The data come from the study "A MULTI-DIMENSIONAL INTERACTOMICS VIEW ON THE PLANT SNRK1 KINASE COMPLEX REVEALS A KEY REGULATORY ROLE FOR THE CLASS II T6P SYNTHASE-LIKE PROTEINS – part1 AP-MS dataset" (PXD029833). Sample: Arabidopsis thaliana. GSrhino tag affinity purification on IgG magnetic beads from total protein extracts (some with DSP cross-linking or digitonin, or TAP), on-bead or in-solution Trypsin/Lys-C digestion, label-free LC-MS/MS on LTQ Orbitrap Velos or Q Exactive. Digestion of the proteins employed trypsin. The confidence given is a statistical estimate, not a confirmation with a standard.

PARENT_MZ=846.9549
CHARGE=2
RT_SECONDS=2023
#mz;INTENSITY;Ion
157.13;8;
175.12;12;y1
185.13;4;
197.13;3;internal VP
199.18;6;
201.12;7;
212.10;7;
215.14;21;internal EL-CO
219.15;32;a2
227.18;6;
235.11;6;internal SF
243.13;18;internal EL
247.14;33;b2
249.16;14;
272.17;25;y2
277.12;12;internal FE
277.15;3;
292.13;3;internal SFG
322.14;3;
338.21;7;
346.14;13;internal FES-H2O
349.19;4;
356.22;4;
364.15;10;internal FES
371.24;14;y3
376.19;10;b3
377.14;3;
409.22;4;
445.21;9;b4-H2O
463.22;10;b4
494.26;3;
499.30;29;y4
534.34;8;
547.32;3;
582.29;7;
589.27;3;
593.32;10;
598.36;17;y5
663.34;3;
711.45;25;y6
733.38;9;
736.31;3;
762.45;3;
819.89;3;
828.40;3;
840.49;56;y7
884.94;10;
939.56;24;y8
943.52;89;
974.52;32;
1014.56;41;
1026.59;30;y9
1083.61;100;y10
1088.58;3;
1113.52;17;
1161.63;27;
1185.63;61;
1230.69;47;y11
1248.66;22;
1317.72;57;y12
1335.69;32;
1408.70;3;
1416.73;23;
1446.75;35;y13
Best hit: VFESFGSVELVQVPR (0.99)
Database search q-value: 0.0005
Stretches of unproven order: V1-F2